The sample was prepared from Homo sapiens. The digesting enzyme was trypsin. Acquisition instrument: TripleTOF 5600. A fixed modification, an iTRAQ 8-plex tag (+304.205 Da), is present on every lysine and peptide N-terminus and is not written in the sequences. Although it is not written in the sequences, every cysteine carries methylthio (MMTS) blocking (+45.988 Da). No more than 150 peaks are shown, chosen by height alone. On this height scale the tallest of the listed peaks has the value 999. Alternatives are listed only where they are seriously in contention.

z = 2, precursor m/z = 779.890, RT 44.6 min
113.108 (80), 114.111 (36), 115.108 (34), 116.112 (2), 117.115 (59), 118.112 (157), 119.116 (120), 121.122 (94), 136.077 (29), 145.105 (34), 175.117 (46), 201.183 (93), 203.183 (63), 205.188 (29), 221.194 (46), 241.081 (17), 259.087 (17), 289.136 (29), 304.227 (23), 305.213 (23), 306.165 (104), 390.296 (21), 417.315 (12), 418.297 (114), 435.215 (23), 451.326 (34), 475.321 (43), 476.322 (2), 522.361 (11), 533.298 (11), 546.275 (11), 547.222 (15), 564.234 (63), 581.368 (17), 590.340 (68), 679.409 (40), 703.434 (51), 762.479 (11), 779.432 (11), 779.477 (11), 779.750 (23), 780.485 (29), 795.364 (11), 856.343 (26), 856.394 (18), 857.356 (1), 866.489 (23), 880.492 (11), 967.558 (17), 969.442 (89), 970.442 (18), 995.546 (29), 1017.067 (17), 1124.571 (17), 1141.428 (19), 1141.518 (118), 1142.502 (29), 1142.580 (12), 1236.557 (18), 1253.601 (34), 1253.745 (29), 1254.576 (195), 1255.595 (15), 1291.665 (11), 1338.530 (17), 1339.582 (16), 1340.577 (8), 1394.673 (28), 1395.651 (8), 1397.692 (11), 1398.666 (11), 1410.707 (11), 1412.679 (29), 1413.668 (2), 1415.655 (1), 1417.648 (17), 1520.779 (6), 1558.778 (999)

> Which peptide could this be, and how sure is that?
1. LGDLYEEEMR (almost certain, 99%)

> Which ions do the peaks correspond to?
175.117 y1+ | 306.165 y2+ | 564.234 y4+ | 856.343 y6+ | 969.442 y7+ | 418.297 b1+ | 475.321 b2+ | 590.340 b3+ | 703.434 b4+ | 866.489 b5+ | 995.546 b6+ | 1124.571 b7+ | 1253.601 b8+ | 289.136 y2-NH3+ | 547.222 y4-NH3+ | 390.296 a1+ | 136.077 imm Y | 305.213 intact tag | 113.108 tag reporter | 114.111 tag reporter | 115.108 tag reporter | 116.112 tag reporter | 117.115 tag reporter | 118.112 tag reporter | 119.116 tag reporter | 121.122 tag reporter | 476.322 b2+ isotope | 970.442 y7+ isotope

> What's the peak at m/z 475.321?
The peak at m/z 475.321 belongs to b2+, i.e. the first 2 residues (LG), charge 1+.

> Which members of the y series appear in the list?
y1, y2, y4, y6 and y7.